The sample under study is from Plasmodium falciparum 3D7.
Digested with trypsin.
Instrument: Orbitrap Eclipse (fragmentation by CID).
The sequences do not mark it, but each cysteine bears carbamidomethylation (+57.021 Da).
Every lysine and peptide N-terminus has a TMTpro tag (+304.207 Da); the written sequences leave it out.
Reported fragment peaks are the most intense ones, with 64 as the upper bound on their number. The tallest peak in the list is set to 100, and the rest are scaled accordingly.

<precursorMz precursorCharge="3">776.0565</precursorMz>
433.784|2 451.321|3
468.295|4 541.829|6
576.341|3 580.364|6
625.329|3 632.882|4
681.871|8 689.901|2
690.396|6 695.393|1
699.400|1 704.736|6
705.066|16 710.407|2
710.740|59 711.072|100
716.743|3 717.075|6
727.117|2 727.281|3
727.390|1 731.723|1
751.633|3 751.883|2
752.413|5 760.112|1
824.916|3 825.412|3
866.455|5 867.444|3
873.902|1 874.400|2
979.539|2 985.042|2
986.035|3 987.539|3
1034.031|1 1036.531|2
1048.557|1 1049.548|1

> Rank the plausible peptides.
* EKS(+79.97)FS(+79.97)INGDEK, probability 99%

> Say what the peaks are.
b6-H3PO4^2+ = 681.87, b4-H3PO4^2+ = 541.83, y2 = 580.36, y5 = 866.46, y4 = 752.41, b3-H3PO4^2+ = 468.30, b5-H3PO4^2+ = 625.33, b9-H3PO4^2+ M+1 = 825.41, y1 = 451.32, b9-H3PO4^2+ = 824.92, y6 = 979.54, b9^2+ M+1 = 874.40, b2^2+ = 433.78, b9^2+ = 873.90, y3 = 695.39, y7-H3PO4 = 1048.56